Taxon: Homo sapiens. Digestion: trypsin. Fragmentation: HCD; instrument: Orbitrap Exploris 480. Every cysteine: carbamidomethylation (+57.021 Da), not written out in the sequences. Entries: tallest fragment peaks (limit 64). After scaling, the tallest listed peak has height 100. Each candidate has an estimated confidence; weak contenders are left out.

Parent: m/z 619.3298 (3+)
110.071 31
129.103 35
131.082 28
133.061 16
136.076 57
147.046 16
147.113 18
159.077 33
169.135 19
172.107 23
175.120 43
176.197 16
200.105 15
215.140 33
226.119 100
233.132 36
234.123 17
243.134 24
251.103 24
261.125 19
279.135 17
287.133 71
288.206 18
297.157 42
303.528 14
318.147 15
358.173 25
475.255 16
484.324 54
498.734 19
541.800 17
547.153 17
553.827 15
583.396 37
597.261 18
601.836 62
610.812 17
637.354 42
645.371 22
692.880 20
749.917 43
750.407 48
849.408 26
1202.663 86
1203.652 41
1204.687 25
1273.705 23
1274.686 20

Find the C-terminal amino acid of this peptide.
R, arginine.

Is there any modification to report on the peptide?
No, none.

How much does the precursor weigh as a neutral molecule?
1854.968 Da, calculated as (m/z − 1.00728) × 3.

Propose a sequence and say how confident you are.
SAQAPQAPGDNHVVPVLR
ID confidence: very strong

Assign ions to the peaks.
Imm-H: 110.071
a2: 131.082
b2: 159.077
int(AQ-CO): 172.107
y1: 175.120
int(AQ): 200.105
int(PQ): 226.119
b3: 287.133
y2: 288.206
int(QAP): 297.157
b4: 358.173
y4: 484.324
y5: 583.396
y11²⁺: 601.836
y12²⁺: 637.354
y13-NH3²⁺: 692.880
y14²⁺: 749.917
y11: 1202.663
y12: 1273.705